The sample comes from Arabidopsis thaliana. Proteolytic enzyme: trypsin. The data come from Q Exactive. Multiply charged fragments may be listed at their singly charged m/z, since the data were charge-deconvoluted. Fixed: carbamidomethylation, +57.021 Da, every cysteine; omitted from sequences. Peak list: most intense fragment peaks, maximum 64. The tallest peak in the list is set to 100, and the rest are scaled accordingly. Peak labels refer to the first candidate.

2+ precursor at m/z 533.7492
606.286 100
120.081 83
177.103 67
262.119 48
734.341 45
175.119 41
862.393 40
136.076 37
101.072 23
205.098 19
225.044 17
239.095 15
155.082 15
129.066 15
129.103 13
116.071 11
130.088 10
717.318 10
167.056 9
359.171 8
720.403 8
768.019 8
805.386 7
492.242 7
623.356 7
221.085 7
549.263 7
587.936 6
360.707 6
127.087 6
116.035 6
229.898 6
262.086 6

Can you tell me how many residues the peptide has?
Its length is 11 residues.

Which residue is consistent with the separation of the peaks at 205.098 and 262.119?
The observed gap, 57.021, agrees with the residue mass of glycine (G), 57.021.

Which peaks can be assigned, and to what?
175.119: y1 +R, 492.242: y4 +STE, 549.263: y5 +G, 606.286: y6 +G, 734.341: y7 +Q, 805.386: y8 +A, 862.393: y9 +G, 205.098: b2 +GF, 262.119: b3 +G, 717.318: y7-NH3, 177.103: a2, 129.066: internal-GA, 101.072: imm Q, 120.081: imm F

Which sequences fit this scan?
1. GFGAQGGSTER, 0.99

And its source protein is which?
Nitrogen regulatory protein P-II homolog (GLB1, Q9ZST4), residues 108 to 118; number of other genes with the same peptide: 3.